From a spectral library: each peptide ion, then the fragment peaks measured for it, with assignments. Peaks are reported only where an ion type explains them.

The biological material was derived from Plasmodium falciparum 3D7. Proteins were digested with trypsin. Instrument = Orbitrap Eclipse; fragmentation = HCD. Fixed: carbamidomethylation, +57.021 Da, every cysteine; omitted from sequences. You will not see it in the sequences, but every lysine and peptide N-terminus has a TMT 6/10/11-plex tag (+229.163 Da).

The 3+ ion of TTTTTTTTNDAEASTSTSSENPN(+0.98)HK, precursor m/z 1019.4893
110.071	45	imm. H
159.076	33	int AS
171.076	82	int ST-H2O
185.092	96	int TT-H2O
189.087	46	int ST
201.087	46	int AE
203.102	43	int TT
216.098	34	int TN
230.077	65	int ND
230.170	357	cleaved tag
257.171	68	y2++
301.114	36	int NDA
331.125	100	int TND
331.218	92	b1
350.146	41	int PN(+0.98)H
363.211	46	y4++
376.276	410	y1
432.173	36	int TTND
432.265	93	b2
495.324	33	y2-H2O
505.318	44	a3
513.335	999	y2
515.302	39	b3-H2O
533.313	145	b3
606.366	41	a4
616.350	87	b4-H2O
628.361	130	y3
634.361	207	b4
707.407	103	y4-H2O
717.398	120	b5-H2O
725.414	203	y4
735.408	219	b5
808.461	52	a6
818.445	118	b6-H2O
836.456	200	b6
919.493	104	b7-H2O
937.503	122	b7
1038.550	51	b8
1152.595	41	b9
1267.620	104	b10
1467.698	34	b12
ID confidence: 99%